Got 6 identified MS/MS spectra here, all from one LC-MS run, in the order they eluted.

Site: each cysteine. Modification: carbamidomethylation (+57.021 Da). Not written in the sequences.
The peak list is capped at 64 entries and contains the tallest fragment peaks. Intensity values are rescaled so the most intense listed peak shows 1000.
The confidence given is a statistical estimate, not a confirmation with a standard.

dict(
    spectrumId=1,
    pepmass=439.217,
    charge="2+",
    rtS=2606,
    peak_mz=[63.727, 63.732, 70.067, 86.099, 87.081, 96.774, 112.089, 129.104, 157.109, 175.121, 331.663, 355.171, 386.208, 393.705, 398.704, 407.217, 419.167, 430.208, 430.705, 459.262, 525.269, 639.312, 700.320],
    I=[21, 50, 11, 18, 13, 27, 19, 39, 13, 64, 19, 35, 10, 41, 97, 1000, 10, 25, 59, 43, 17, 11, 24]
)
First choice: RM(+15.99)DAVNR (0.90)
Monoisotopic mass: 876.4236 Da
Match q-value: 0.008
What each peak is:
175.121	y1 +R
459.262	y4 +AVN
419.167	b3 +RM(+15.99)D
157.109	y1-H2O
355.171	b3-CH4SO
407.217	prec-CH4SO²⁺
430.208	prec-H2O²⁺
430.705	prec-NH3²⁺

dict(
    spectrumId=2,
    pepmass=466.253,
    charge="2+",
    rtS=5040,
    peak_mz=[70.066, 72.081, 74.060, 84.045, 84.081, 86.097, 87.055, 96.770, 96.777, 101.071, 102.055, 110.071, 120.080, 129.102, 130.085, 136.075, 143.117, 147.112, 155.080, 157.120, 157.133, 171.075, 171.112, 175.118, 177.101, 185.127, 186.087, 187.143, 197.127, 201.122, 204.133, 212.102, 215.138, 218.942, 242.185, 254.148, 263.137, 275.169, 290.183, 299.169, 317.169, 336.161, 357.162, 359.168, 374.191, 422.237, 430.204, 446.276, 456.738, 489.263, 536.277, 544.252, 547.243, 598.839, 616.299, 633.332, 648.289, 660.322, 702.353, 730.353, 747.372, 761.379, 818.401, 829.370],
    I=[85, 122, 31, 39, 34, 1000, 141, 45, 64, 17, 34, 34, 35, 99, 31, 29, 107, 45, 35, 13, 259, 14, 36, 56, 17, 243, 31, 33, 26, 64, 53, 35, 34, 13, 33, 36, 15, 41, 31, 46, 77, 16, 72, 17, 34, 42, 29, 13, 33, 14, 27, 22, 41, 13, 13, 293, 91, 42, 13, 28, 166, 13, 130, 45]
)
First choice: LANPNFAGK (0.99)
Monoisotopic mass: 930.4923 Da
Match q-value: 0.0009
What each peak is:
147.112	y1 +K
204.133	y2 +G
275.169	y3 +A
422.237	y4 +F
536.277	y5 +N
633.332	y6 +P
317.169	y6²⁺
747.372	y7 +N
374.191	y7²⁺
185.127	b2 +LA
299.169	b3 +N
129.102	y1-H2O
130.085	y1-NH3
616.299	y6-NH3
730.353	y7-NH3
157.133	a2
186.087	int AN
212.102	int NP
359.168	int PNF
430.204	int PNFA
70.066	immonium P
84.081	immonium K-NH3
86.097	immonium L/I
87.055	immonium N
120.080	immonium F

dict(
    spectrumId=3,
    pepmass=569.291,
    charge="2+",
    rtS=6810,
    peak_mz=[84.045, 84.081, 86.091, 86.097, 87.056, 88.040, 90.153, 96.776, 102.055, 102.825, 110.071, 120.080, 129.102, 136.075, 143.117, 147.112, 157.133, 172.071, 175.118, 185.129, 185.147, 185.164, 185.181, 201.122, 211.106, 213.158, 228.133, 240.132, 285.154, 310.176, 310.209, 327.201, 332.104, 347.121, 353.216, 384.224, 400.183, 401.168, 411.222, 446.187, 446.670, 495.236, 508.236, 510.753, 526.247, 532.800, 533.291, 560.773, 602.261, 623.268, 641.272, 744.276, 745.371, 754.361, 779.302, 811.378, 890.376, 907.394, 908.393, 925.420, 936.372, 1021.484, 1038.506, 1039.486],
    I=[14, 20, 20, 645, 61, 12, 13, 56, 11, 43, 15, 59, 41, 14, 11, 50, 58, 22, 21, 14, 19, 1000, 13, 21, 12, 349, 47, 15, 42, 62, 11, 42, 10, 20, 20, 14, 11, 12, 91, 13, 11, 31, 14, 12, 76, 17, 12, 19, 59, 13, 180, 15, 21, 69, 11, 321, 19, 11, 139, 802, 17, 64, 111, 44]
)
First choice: VLNGLDDTYK (0.99)
Monoisotopic mass: 1136.5714 Da
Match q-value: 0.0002
What each peak is:
147.112	y1 +K
310.176	y2 +Y
411.222	y3 +T
526.247	y4 +D
641.272	y5 +D
754.361	y6 +L
811.378	y7 +G
925.420	y8 +N
1038.506	y9 +L
213.158	b2 +VL
327.201	b3 +N
384.224	b4 +G
129.102	y1-H2O
508.236	y4-H2O
623.268	y5-H2O
908.393	y8-NH3
1021.484	y9-NH3
510.753	y9-H2O²⁺
185.164	a2
560.773	prec-NH3²⁺
172.071	int NG
228.133	int LN
285.154	int LNG
400.183	int NGLD
401.168	int GLDD
84.081	immonium K-NH3
86.097	immonium L/I
87.056	immonium N
88.040	immonium D
136.075	immonium Y

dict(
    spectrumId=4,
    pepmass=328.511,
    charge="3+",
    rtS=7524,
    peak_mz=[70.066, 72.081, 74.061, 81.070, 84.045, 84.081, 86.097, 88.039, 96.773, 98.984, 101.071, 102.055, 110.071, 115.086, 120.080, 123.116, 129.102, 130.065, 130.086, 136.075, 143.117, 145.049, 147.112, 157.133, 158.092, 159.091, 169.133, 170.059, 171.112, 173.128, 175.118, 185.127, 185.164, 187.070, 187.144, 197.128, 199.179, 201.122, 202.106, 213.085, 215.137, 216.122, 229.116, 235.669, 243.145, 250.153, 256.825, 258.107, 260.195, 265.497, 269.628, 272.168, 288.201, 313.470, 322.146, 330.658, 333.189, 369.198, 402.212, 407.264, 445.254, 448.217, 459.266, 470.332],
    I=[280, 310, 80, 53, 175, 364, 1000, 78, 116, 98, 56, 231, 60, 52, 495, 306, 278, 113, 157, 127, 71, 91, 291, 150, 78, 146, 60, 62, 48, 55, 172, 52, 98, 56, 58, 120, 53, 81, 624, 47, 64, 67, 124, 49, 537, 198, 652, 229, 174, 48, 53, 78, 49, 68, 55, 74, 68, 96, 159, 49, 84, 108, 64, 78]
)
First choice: KGFDEFIK (0.95)
Monoisotopic mass: 982.5124 Da
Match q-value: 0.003
What each peak is:
147.112	y1 +K
74.061	y1²⁺
260.195	y2 +I
407.264	y3 +F
333.189	b3 +KGF
448.217	b4 +D
129.102	y1-H2O
130.086	y1-NH3
158.092	b3-H2O²⁺
84.045	immonium E-H2O
84.081	immonium K-NH3
86.097	immonium L/I
88.039	immonium D
102.055	immonium E
120.080	immonium F

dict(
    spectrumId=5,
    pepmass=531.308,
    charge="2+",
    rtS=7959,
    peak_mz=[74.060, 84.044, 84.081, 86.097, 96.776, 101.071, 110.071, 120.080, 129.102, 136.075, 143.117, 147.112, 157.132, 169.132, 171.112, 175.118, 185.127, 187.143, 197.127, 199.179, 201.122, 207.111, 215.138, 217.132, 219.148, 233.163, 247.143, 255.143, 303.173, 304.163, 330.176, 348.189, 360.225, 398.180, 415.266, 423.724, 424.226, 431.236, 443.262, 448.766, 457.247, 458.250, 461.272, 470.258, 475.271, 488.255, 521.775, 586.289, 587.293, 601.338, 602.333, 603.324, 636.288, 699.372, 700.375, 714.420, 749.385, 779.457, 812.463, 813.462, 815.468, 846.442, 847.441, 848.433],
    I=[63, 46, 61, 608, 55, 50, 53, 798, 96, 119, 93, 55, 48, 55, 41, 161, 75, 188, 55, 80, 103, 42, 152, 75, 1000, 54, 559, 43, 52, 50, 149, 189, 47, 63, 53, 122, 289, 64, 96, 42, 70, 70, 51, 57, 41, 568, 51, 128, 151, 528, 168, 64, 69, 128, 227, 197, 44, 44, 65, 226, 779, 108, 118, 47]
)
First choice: FVTLLGQGAR (0.99)
Monoisotopic mass: 1060.6029 Da
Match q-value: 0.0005
What each peak is:
175.118	y1 +R
303.173	y3 +GA
431.236	y4 +Q
488.255	y5 +G
601.338	y6 +L
714.420	y7 +L
815.468	y8 +T
247.143	b2 +FV
348.189	b3 +T
461.272	b4 +L
448.766	y9-H2O²⁺
330.176	b3-H2O
443.262	b4-H2O
219.148	a2
143.117	int LG-CO
171.112	int LG
187.143	int TL-CO
197.127	int TL-H2O
201.122	int VT
215.138	int TL
74.060	immonium T
84.044	immonium Q-NH3
86.097	immonium L/I
101.071	immonium Q
120.080	immonium F

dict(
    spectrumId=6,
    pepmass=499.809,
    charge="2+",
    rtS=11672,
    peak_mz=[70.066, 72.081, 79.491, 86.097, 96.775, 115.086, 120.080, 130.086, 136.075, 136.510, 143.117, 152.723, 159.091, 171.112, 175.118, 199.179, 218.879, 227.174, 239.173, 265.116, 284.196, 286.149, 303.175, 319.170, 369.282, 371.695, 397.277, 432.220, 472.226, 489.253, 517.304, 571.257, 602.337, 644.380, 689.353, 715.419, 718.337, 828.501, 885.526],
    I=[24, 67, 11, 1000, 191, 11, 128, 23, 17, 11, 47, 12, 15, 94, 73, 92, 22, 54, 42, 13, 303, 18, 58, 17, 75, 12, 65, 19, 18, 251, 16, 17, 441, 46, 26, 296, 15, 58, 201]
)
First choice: LGLLLWQR (0.99)
Monoisotopic mass: 997.6073 Da
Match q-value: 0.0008
What each peak is:
175.118	y1 +R
303.175	y2 +Q
489.253	y3 +W
602.337	y4 +L
715.419	y5 +L
828.501	y6 +L
885.526	y7 +G
171.112	b2 +LG
284.196	b3 +L
397.277	b4 +L
286.149	y2-NH3
472.226	y3-NH3
143.117	a2
369.282	a4
199.179	int LL-CO
227.174	int LL
86.097	immonium L/I
159.091	immonium W

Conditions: Proteolysis: trypsin. Fragment spectra were generated by HCD and measured on Q Exactive.